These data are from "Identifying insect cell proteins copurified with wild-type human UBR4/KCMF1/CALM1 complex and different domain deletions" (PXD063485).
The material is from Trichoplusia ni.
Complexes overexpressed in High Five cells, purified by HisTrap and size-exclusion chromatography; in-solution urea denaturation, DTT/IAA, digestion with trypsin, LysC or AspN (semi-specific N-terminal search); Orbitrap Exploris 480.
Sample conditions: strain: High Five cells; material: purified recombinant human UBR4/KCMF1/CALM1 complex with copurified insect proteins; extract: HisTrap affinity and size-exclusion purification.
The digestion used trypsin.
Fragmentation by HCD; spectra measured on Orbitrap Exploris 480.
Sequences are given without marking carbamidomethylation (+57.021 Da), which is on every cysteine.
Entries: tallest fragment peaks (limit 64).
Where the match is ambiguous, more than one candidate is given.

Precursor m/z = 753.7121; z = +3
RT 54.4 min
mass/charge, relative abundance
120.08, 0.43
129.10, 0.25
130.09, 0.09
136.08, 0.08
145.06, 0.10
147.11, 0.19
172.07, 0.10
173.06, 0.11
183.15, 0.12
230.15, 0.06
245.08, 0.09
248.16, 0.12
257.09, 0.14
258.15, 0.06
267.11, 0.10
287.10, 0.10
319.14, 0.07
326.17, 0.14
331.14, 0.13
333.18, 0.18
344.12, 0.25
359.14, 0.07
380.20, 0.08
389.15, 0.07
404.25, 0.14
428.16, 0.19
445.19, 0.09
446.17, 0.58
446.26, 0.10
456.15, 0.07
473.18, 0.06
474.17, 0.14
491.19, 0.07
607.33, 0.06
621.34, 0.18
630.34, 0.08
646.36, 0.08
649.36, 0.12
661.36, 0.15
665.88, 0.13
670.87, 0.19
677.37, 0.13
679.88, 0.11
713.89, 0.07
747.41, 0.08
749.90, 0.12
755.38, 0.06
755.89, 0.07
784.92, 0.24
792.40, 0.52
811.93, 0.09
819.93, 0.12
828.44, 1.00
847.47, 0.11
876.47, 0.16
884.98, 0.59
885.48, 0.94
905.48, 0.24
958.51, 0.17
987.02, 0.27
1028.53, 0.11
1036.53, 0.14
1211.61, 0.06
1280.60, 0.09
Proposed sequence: DGNGFISAAELRHVMTNLGEK (99%)
Modifications: none; Calculated mass: 2258.1114 Da; Share of listed intensity explained: 61%; Backbone bonds with an ion: 14 of 20; Taxon: Trichoplusia ni
Fragment matches:
- 147.11: y1
- 333.18: y3
- 446.26: y4
- 661.36: y6
- 792.40: y7
- 1028.53: y9
- 649.36: y11^2+
- 713.89: y12^2+
- 784.92: y14^2+
- 828.44: y15^2+
- 884.98: y16^2+
- 958.51: y17^2+
- 987.02: y18^2+
- 173.06: b2
- 287.10: b3
- 344.12: b4
- 491.19: b5
- 129.10: y1-H2O
- 130.09: y1-NH3
- 258.15: y2-H2O
- 819.93: y15-NH3^2+
- 876.47: y16-NH3^2+
- 473.18: b5-H2O
- 474.17: b5-NH3
- 145.06: a2
- 172.07: internal-GN
- 319.14: internal-NGF
- 120.08: immonium F
- 885.48: y16^2+ M+1